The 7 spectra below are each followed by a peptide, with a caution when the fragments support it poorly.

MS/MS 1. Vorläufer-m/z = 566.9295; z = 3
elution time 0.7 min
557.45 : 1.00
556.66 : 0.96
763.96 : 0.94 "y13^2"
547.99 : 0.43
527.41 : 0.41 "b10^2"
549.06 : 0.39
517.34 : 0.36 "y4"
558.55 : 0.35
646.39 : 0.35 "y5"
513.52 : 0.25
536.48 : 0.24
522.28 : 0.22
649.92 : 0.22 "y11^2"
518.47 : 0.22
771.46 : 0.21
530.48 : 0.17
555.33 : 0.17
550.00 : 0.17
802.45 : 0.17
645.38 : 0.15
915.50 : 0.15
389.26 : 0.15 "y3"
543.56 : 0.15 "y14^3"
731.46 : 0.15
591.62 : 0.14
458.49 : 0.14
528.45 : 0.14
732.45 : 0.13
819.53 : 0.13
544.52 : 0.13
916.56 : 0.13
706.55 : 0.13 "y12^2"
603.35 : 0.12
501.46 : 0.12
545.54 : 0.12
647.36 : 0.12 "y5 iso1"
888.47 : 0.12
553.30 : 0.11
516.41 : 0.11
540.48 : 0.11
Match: ATDIAHNC(+57.02)GLQ(+0.98)QVDR (prob. 45%); else ATDIAHN(+0.98)C(+57.02)GLQQVDR (prob. 40%); else ATDIAHNC(+57.02)GLQQ(+0.98)VDR (prob. 10%)
These differ only in where the modification sits.
Neutral mass: 1697.767 Da

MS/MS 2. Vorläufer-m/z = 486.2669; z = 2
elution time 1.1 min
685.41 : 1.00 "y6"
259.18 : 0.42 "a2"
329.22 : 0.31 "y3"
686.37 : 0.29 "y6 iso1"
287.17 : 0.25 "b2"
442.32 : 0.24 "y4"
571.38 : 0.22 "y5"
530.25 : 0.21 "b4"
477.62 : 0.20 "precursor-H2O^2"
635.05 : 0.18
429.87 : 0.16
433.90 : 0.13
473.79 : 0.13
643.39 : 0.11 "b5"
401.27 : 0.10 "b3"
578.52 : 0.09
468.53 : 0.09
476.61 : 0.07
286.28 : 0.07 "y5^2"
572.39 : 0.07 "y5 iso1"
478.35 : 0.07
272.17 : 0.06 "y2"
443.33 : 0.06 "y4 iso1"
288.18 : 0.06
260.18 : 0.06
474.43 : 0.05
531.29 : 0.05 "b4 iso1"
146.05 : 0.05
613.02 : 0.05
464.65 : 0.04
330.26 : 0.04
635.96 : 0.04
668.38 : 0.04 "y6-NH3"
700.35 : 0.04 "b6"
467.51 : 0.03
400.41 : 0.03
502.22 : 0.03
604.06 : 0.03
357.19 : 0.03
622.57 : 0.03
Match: (+26.02)-LFNELGPR (prob. 80%)
Neutral mass: 970.519 Da

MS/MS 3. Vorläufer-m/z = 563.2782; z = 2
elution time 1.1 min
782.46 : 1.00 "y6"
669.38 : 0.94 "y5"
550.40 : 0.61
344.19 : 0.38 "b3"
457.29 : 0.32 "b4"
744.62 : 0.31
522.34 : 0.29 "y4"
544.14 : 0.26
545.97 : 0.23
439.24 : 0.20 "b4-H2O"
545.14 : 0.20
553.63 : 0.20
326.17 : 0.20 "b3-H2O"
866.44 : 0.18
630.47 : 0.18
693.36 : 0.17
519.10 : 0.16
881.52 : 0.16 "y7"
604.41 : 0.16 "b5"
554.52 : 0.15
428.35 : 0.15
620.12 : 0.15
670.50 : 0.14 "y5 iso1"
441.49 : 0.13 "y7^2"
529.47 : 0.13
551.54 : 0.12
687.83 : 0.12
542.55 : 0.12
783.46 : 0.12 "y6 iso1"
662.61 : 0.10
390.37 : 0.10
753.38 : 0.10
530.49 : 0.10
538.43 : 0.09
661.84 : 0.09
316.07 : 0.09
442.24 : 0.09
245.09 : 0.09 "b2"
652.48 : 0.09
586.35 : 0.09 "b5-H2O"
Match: (+42.01)-SDVLFNFNK (prob. 85%)
Mass error: -7.4 ppm
Neutral mass: 1124.542 Da

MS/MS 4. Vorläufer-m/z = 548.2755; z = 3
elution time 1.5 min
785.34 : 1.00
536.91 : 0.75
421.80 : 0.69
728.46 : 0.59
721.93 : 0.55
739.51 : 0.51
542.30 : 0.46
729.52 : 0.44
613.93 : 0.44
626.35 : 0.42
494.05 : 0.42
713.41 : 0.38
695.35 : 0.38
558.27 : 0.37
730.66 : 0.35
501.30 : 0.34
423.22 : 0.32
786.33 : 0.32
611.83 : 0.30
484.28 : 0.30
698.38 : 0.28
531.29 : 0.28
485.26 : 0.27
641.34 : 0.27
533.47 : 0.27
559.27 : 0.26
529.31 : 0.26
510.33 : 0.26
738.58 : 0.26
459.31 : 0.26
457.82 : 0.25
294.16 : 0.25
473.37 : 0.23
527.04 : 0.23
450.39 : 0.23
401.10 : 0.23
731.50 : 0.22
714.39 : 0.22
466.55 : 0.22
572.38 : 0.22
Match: unassigned
Neutral mass: 1641.805 Da

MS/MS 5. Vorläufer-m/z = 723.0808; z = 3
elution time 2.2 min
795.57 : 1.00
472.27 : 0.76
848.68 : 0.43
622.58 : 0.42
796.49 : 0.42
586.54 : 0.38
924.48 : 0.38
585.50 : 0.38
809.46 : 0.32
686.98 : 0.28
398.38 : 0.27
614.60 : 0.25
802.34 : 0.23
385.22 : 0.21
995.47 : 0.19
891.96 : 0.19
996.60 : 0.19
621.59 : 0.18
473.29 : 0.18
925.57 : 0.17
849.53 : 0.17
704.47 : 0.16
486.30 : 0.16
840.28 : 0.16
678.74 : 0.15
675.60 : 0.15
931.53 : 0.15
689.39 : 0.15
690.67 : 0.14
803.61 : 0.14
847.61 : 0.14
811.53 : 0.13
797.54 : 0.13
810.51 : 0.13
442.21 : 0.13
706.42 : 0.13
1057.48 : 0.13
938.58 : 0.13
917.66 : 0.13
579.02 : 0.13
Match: none found
Neutral mass: 2166.221 Da

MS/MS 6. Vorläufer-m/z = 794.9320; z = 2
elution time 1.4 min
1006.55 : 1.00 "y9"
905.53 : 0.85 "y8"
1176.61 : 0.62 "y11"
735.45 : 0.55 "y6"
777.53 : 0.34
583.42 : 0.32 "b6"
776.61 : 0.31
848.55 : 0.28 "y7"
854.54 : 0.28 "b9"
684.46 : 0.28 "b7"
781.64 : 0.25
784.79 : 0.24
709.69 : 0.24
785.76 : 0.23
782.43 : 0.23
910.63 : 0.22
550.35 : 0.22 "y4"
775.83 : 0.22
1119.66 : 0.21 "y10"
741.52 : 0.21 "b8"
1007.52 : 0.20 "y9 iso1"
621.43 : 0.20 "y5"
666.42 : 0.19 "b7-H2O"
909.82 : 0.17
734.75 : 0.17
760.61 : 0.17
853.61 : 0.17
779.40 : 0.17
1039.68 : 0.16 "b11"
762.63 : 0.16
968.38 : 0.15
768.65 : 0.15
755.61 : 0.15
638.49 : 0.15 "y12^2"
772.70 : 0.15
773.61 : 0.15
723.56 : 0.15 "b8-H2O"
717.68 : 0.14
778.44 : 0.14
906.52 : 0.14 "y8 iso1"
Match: VAE(+14.02)VGITGLNADFLR (prob. 85%)
Mass error: -7.9 ppm
Neutral mass: 1587.849 Da

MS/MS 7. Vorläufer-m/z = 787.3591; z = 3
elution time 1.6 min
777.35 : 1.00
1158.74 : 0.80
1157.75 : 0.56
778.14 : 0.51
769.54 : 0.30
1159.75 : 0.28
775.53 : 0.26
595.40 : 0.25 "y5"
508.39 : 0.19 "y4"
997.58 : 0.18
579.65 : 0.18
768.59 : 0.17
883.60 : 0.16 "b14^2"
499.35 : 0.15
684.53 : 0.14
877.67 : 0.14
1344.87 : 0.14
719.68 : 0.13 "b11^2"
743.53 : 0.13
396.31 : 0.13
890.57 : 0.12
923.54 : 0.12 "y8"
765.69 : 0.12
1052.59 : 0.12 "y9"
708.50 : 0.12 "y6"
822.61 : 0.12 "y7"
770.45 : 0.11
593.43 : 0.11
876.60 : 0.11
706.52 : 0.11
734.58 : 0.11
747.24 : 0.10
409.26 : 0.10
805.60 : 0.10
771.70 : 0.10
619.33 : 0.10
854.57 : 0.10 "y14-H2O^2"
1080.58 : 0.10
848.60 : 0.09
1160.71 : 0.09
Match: M(+15.99)KDDEW(+31.99)NDIIETNLSSVFR (prob. 15%); else M(+15.99)KDDEW(+31.99)NDILETNLSSVFR (prob. 15%)
The I/L forms fit the peaks equally well.
Neutral mass: 2359.055 Da

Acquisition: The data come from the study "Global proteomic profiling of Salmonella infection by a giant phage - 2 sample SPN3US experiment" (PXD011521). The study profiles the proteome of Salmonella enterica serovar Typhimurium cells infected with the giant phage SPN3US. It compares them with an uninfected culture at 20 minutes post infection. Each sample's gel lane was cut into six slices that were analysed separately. Digested with trypsin. Data acquired on LTQ Orbitrap Velos. The fragment scans are low resolution (about ±0.5 m/z).